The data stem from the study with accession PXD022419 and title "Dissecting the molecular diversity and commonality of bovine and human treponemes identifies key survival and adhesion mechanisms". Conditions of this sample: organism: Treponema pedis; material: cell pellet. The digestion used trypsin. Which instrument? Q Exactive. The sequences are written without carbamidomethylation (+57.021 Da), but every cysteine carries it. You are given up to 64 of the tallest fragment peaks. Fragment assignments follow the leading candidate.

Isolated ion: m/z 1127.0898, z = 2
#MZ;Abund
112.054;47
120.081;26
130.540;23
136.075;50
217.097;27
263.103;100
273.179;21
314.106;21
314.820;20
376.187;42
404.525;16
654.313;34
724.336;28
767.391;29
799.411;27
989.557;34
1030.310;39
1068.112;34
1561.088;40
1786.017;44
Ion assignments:
654.313	y5
767.391	y6
263.103	b2
376.187	b3
120.081	F immonium
136.075	Y immonium
First choice: FDIVNPTSSLALEVLNTYEK
Chance of being right: 0.60